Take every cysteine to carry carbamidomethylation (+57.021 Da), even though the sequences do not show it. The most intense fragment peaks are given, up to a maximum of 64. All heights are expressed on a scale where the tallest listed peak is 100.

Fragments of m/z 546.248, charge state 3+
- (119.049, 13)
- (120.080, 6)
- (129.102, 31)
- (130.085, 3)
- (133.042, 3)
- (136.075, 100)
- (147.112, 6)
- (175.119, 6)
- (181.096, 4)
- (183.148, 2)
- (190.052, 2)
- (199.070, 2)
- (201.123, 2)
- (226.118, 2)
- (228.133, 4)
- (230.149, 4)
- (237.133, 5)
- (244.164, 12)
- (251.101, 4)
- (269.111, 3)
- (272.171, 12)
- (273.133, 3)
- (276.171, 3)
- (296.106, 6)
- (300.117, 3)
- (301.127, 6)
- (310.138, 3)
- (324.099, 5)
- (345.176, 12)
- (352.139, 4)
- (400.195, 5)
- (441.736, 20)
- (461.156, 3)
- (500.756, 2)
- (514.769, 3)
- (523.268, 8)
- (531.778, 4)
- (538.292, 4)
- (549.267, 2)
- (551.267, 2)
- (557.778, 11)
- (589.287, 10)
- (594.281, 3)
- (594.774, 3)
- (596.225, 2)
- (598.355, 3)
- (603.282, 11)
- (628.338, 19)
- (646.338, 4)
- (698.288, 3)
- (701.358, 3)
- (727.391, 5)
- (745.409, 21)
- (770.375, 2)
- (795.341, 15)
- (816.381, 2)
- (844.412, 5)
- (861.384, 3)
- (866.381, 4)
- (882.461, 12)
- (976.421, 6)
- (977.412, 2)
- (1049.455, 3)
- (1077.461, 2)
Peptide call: KTDTTVVHYCYYS, probability 0.99
Modified residues: only the fixed ones; Theoretical neutral mass: 1635.7239 Da; Explained intensity: 51%; Bond coverage: 8 of 12
Annotation: immonium C(cam) (133.04), immonium Y (136.08), internal TV (201.12), b_2 (230.15), internal VH (237.13), y_2-H2O (251.10), y_2 (269.11), internal HY-CO (273.13), internal YC-CO (296.11), internal HY (301.13), internal YC (324.10), b_3 (345.18), internal VHY (400.20), b_8^2 (441.74), internal HYC (461.16), b_9^2 (523.27), b_10-H2O^2 (594.28), b_10-NH3^2 (594.77), b_10^2 (603.28), b_6 (646.34), b_7-H2O (727.39), b_7 (745.41), b_8 (882.46)

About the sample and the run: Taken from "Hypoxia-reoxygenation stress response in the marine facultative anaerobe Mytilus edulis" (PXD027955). Species of origin: Mytilus edulis. The sample: material: digestive gland mitochondria; extract: phosphoprotein enrichment; treatment: hypoxia-reoxygenation (10 min anoxia, 15 min reoxygenation). Digestion of the proteins employed trypsin. Spectra from Q Exactive.